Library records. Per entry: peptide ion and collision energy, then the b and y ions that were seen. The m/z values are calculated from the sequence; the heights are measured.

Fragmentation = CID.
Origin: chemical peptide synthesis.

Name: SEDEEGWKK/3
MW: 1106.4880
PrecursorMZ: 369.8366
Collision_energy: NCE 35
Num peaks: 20
138.108 1 y2(2+)
147.113 2 y1
217.082 16 b2
231.147 1 y3(2+)
259.658 6 y4(2+)
275.208 1 y2
324.179 4 y5(2+)
332.109 2 b3
388.701 6 y6(2+)
446.214 100 y7(2+)
461.151 3 b4
461.287 3 y3
481.199 1 b8(2+)
510.735 14 y8(2+)
518.309 2 y4
590.194 1 b5
647.216 2 b6
647.351 2 y5
776.394 1 y6
833.295 1 b7

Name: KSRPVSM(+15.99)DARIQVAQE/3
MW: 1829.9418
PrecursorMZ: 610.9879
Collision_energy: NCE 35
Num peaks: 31
216.134 2 b2
235.148 1 b4(2+)
276.119 9 y2
328.198 1 b6(2+)
347.156 6 y3
372.235 2 b3
422.238 1 y7(2+)
446.225 3 y4
459.229 5 b8(2+)
469.288 2 b4
494.748 4 b9(2+)
515.270 3 y9(2+)
568.357 5 b5
574.283 5 y5
588.788 8 y10(2+)
629.340 2 b11(2+)
632.304 1 y11(2+)
655.389 1 b6
687.367 1 y6
693.370 17 b12(2+)
730.364 4 y13(2+)
742.904 28 b13(2+)
778.422 100 b14(2+)
802.424 3 b7
808.415 2 y14(2+)
842.452 92 b15(2+)
843.468 27 y7
851.931 28 y15(2+)
914.505 2 y8
917.451 3 b8
1029.532 1 y9

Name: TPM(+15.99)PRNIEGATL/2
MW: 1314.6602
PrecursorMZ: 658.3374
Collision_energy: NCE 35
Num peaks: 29
199.108 2 b2
233.150 21 y2
304.187 1 y3
346.143 2 b3
357.174 1 b6(2+)
361.208 1 y4
413.716 2 b7(2+)
437.243 1 y8(2+)
443.196 4 b4
478.237 7 b8(2+)
485.769 1 y9(2+)
490.251 5 y5
506.748 7 b9(2+)
542.266 46 b10(2+)
559.287 10 y10(2+)
592.790 100 b11(2+)
599.297 5 b5
603.335 2 y6
607.814 14 y11(2+)
713.340 2 b6
717.378 1 y7
826.424 16 b7
873.479 1 y8
955.467 30 b8
970.532 25 y9
1012.488 6 b9
1083.525 55 b10
1117.567 4 y10
1184.573 2 b11

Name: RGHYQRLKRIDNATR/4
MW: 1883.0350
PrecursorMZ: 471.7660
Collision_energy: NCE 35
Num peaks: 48
172.089 1 b4(3+)
174.106 1 y3(2+)
175.119 12 y1
176.098 3 b3(2+)
214.130 2 b2
231.127 1 y4(2+)
257.630 2 b4(2+)
276.167 5 y2
282.491 1 y7(3+)
304.503 1 b7(3+)
321.659 5 b5(2+)
325.189 1 y8(3+)
345.182 1 y6(2+)
347.202 13 b8(3+)
347.204 13 y3
351.189 18 b3
362.884 1 y9(3+)
399.236 10 b9(3+)
399.710 39 b6(2+)
414.918 7 y10(3+)
423.233 7 y7(2+)
436.930 4 b10(3+)
456.252 31 b7(2+)
457.604 30 y11(3+)
461.247 100 y4
487.281 9 y8(2+)
511.958 19 y12(3+)
513.287 29 b12(3+)
514.252 12 b4
520.299 9 b8(2+)
536.966 11 b13(3+)
543.823 36 y9(2+)
576.652 73 y14(3+)
598.350 8 b9(2+)
621.873 2 y10(2+)
642.311 5 b5
689.358 11 y6
712.405 1 b11(2+)
767.434 1 y12(2+)
769.427 1 b12(2+)
798.412 1 b6
845.459 1 y7
855.469 1 b14(2+)
864.474 1 y14(2+)
911.496 1 b7
973.554 1 y8
1039.591 1 b8
1086.638 1 y9

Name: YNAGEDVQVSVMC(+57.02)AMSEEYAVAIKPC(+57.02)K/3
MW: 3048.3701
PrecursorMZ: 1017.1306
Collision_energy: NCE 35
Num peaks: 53
307.143 1 y2
349.151 3 b3
404.196 9 y3
406.172 1 b4
408.244 1 y7(2+)
443.763 1 y8(2+)
525.294 1 y9(2+)
532.291 10 y4
535.215 4 b5
645.375 3 y5
650.242 4 b6
654.337 1 y11(2+)
697.853 3 y12(2+)
716.412 12 y6
749.310 5 b7
763.373 2 y13(2+)
798.892 4 y14(2+)
815.481 4 y7
877.369 4 b8
878.907 7 y15(2+)
886.518 3 y8
944.427 26 y16(2+)
976.437 14 b9
993.961 15 y17(2+)
1037.477 87 y18(2+)
1049.581 3 y9
1063.469 2 b10
1087.012 62 y19(2+)
1151.041 100 y20(2+)
1162.537 2 b11
1178.624 3 y10
1200.575 37 y21(2+)
1258.089 69 y22(2+)
1293.578 2 b12
1307.666 2 y11
1322.610 21 y23(2+)
1323.598 18 b24(2+)
1351.121 74 y24(2+)
1372.124 1 b25(2+)
1386.639 66 y25(2+)
1394.698 3 y12
1443.661 2 y26(2+)
1452.140 1 b26(2+)
1453.609 1 b13
1524.646 2 b14
1525.739 2 y13
1596.776 1 y14
1655.686 1 b15
1742.718 1 b16
1756.807 1 y15
1871.761 1 b17
1887.847 1 y16
1986.916 1 y17

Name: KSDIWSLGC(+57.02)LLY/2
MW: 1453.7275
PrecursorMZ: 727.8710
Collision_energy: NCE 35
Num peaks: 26
216.134 1 b2
295.165 10 y2
331.161 7 b3
359.182 1 b6(2+)
408.249 3 y3
415.724 1 b7(2+)
444.235 40 b8(2+)
444.245 40 b4
524.250 1 b9(2+)
568.280 3 y4
580.792 38 b10(2+)
625.301 13 y5
630.325 34 b5
637.334 100 b11(2+)
717.357 9 b6
738.385 3 y6
825.417 20 y7
830.441 44 b7
887.462 5 b8
1011.497 19 y8
1047.493 8 b9
1124.581 1 y9
1160.577 35 b10
1239.608 1 y10
1273.661 11 b11
1326.640 1 y11

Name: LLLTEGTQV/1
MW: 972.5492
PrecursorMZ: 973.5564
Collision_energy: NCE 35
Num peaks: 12
340.259 1 b3
347.193 1 y3
404.214 4 y4
441.307 4 b4
533.257 15 y5
570.350 21 b5
627.371 8 b6
634.304 34 y6
728.419 28 b7
747.388 26 y7
856.477 100 b8
860.472 1 y8

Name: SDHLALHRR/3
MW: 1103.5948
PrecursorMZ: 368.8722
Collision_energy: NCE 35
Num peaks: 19
166.114 1 y2(2+)
175.119 23 y1
203.066 8 b2
234.643 5 y3(2+)
262.627 2 b5(2+)
291.185 67 y4(2+)
319.169 1 b6(2+)
326.704 21 y5(2+)
331.220 6 y2
340.125 35 b3
383.246 68 y6(2+)
451.775 100 y7(2+)
453.209 12 b4
465.749 18 b8(2+)
509.289 10 y8(2+)
524.246 1 b5
637.330 1 b6
652.400 1 y5
774.389 1 b7

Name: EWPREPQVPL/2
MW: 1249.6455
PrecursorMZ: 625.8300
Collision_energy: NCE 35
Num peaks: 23
229.155 95 y2
316.129 9 b2
328.223 6 y3
398.193 2 b6(2+)
413.182 1 b3
419.743 1 y7(2+)
456.282 1 y4
462.222 1 b7(2+)
468.269 13 y8(2+)
511.756 21 b8(2+)
553.334 11 y5
560.283 17 b9(2+)
561.309 2 y9(2+)
569.283 5 b4
682.377 3 y6
698.326 6 b5
795.378 1 b6
838.478 1 y7
923.437 5 b7
935.531 39 y8
1022.505 100 b8
1119.558 1 b9
1121.610 1 y9